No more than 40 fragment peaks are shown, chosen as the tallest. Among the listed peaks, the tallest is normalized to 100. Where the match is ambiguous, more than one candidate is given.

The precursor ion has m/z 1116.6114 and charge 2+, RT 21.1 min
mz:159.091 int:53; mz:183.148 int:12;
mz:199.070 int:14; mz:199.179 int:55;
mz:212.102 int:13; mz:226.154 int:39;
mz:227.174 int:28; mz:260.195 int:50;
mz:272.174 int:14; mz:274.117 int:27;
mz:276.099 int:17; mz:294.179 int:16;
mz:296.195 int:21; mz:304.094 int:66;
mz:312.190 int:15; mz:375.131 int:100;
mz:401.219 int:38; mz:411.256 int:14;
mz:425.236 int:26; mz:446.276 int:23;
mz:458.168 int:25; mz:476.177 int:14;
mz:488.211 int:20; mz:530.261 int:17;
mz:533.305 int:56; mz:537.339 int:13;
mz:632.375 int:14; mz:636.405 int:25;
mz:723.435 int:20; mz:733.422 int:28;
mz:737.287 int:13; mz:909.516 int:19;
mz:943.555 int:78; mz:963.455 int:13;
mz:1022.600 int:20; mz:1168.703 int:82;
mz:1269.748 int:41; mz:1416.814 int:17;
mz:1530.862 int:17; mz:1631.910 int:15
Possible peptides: {"LIC[+71.0371]EATNFTPKPITVSWLK": "highly likely"}
Modifications: propionamide on C3; Elemental formula: C104H166N24O28S; Theoretical neutral mass: 2231.2024 Da; Bonds covered: 14 of 18; Neutral mass: 2231.208 Da
Assigned peaks: {"260.20": "y2", "446.28": "y3", "533.31": "y4", "632.38": "y5", "733.42": "y6", "943.56": "y8", "1168.70": "y10", "1269.75": "y11", "1416.81": "y12", "1530.86": "y13", "1631.91": "y14", "227.17": "b2", "401.22": "b3", "530.26": "b4", "963.46": "b8", "199.18": "a2", "226.15": "int(PK)", "274.12": "int(SW)", "276.10": "int(C[+71.0371]E-CO)", "294.18": "int(PIT-H2O)", "304.09": "int(C[+71.0371]E)", "312.19": "int(PIT)", "375.13": "int(C[+71.0371]EA)", "411.26": "int(PITV)", "476.18": "int(C[+71.0371]EAT)", "537.34": "int(PKPIT)", "636.41": "int(PKPITV)", "159.09": "W immonium"}

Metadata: enzyme=trypsin. For these measurements the instrument was Q Exactive and fragmentation was done by HCD.